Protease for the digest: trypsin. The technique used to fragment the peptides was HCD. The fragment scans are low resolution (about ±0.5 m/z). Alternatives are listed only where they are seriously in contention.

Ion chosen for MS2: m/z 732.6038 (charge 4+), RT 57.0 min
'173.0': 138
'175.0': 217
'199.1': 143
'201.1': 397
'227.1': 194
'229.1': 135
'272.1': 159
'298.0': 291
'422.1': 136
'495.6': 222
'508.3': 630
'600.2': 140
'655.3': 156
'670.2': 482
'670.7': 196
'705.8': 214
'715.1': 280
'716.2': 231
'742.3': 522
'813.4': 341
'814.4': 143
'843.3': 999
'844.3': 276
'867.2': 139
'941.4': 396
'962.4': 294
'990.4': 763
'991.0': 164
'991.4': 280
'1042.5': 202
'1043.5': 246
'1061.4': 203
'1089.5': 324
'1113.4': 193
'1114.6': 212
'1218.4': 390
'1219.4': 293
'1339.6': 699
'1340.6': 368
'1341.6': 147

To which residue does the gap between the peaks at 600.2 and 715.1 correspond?
Delta = 114.9; match: aspartate (D) (residue mass 115.0).

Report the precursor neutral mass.
The m/z less the proton mass (1.00728), all multiplied by 4, is 2926.386 Da.

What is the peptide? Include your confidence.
{"RQEGEDQFVEVAEAPEATQASFPVHR": "99%"}

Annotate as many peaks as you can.
| m/z | ion |
|---|---|
| 175.0 | y1 |
| 508.3 | y4 |
| 655.3 | y5 |
| 742.3 | y6 |
| 813.4 | y7 |
| 941.4 | y8 |
| 1042.5 | y9 |
| 1113.4 | y10 |
| 1339.6 | y12 |
| 670.2 | y12^2+ |
| 705.8 | y13^2+ |
| 1043.5 | y19^2+ |
| 600.2 | b5 |
| 715.1 | b6 |
| 422.1 | b7^2+ |
| 990.4 | b8 |
| 495.6 | b8^2+ |
| 1089.5 | b9 |
| 1218.4 | b10 |
| 962.4 | a8 |
| 1061.4 | a9 |
| 843.3 | b7 or b15^2+ |
| 814.4 | y7 iso1 |
| 1219.4 | b10 iso1 |
| 1340.6 | y12 iso1 |

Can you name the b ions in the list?
b5, b6, b7, b8, b9 and b10.

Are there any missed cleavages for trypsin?
1 missed, following R1.

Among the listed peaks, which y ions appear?
y1, y4, y5, y6, y7, y8, y9, y10, y12, y13 and y19.

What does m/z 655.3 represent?
The annotation at m/z 655.3 is y5, which stands for the last 5 residues (FPVHR), charge 1+.